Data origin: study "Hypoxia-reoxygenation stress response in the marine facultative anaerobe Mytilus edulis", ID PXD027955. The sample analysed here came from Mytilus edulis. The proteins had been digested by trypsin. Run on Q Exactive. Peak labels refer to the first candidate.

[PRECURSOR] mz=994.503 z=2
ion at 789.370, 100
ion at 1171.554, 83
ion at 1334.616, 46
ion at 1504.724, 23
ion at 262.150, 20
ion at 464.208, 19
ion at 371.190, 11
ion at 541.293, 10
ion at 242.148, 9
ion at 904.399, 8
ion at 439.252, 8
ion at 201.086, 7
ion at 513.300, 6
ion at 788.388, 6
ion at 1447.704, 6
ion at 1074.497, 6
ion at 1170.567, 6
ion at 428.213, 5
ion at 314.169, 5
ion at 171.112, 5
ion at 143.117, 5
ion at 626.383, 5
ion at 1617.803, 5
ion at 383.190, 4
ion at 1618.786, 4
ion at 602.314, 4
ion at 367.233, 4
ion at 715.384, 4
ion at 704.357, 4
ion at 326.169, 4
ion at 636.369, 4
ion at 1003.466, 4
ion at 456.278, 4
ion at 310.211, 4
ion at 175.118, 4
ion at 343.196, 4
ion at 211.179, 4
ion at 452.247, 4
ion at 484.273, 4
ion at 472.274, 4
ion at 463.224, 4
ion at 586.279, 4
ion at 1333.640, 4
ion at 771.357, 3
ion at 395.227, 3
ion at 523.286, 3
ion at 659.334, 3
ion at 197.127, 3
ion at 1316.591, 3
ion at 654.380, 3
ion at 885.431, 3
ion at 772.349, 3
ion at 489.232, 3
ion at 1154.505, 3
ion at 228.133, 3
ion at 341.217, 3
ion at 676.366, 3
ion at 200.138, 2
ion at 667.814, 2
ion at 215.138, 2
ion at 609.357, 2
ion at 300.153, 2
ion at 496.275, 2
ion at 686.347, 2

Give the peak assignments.
175.12 y1, 262.15 y2, 464.21 y4, 789.37 y7, 904.40 y8, 1003.47 y9, 1074.50 y10, 1171.55 y11, 586.28 y11^2, 1334.62 y12, 667.81 y12^2, 1447.70 y13, 1504.72 y14, 1617.80 y15, 171.11 b2, 242.15 b3, 371.19 b4, 484.27 b5, 541.29 b6, 654.38 b7, 771.36 y7-18, 772.35 y7-17, 523.29 b6-18, 636.37 b7-18, 143.12 a2, 343.20 a4, 456.28 a5, 513.30 a6, 626.38 a7, 201.09 int(AE), 300.15 int(ELG), 314.17 int(IAE), 326.17 int(DPL), 383.19 int(PAVD)

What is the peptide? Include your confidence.
1. GIAELGIYPAVDPLDSN[Deamidated]SR, 98%

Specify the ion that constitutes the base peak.
The signal at m/z 789.370 corresponds to y7, namely the last 7 residues (PLDSNSR), charge 1+.

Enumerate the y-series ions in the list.
y1, y2, y4, y7, y8, y9, y10, y11, y12, y13, y14 and y15.